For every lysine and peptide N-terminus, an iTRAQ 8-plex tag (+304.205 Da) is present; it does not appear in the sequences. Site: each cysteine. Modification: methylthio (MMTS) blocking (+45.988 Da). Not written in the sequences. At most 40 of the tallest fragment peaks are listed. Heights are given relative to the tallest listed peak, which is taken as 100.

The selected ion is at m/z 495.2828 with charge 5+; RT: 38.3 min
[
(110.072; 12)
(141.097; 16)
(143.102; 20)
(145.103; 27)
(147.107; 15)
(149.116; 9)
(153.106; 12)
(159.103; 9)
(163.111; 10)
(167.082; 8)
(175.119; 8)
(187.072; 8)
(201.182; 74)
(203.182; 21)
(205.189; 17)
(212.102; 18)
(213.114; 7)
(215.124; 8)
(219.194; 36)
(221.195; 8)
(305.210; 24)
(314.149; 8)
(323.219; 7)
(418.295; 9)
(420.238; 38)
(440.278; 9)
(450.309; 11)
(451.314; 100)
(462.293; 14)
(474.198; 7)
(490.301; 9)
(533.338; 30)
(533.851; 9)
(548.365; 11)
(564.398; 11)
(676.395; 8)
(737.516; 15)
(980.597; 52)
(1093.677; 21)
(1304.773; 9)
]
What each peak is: whole tag = 305.210 | y1 = 451.314 | b3++ = 462.293 | int PNFD = 474.198 | y2 = 564.398 | b1 = 737.516 | b4 = 980.597 | b5 = 1093.677 | b7 = 1304.773
Candidates, best first:
1. KGEGLPNFDNNNIK (prob. 0.99)
PTMs: only the fixed ones
Elemental formula: C88[13C]21H178N29[15N]3O32
Error: -5.0 ppm
Matched intensity: 34%
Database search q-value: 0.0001
Measured neutral mass: 2471.378 Da
Residues the ladder does not order: G2-E3, P6-N7, F8-N12

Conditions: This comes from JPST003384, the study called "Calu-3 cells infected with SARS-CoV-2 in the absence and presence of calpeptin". Taxon: Homo sapiens. The study examines how the proteome of the human lung adenocarcinoma cell line Calu-3 changes on SARS-CoV-2 infection. Infection was done with and without calpeptin, a cysteine protease inhibitor that acts on the viral protease Mpro and on host cathepsin L and calpain. Each sample was fractionated, apparently by cation exchange, and the fractions were analysed by LC-MS/MS. Sample details: strain: Calu-3; material: cells. The protease used was trypsin. The spectra were recorded on TripleTOF 5600.